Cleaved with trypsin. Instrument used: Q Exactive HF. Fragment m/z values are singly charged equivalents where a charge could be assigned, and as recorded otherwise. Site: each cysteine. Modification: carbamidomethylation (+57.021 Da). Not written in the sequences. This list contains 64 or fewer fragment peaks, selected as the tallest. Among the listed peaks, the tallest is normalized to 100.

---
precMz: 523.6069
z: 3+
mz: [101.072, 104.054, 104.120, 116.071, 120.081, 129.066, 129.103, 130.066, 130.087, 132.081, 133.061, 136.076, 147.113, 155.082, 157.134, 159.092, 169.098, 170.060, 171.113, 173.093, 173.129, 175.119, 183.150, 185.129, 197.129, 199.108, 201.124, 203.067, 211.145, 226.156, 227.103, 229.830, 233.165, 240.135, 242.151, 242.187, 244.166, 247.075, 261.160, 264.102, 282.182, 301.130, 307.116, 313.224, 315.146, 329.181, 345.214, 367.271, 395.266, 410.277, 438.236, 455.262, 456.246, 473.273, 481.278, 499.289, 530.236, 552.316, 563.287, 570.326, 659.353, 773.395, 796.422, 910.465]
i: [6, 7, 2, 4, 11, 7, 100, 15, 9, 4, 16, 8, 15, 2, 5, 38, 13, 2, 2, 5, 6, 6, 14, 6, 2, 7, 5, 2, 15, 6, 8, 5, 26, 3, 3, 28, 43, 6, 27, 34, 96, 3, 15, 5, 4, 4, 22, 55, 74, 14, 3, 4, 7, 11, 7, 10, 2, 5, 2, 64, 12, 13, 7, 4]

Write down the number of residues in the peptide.
A total of 14 residues.

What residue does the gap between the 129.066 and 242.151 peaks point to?
A gap of 113.085 fits leucine or isoleucine (L/I), residue mass 113.084.

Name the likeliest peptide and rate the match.
AGLKEAPENWQTPK
Posterior probability: 0.99

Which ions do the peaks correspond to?
y1-H2O (129.103); b6 (570.326); y2 (244.166); imm(W) (159.092); y3 (345.214); y1 (147.113); y6 (773.395); y5 (659.353); y4 (473.273); b5 (499.289); y1-NH3 (130.087); y4-NH3 (456.246); b8 (796.422); b5-H2O (481.278); b2 (129.066); y2-H2O (226.156); a2 (101.072); b6-H2O (552.316); y4-H2O (455.262); b9 (910.465); int(KEA) (329.181); b3 (242.151); int(NWQT) (530.236)

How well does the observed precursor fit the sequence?
m/z calculated: 523.6071. Resulting error: -0.4 ppm.

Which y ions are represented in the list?
y1, y2, y3, y4, y5 and y6.

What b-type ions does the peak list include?
b2, b3, b5, b6, b8 and b9.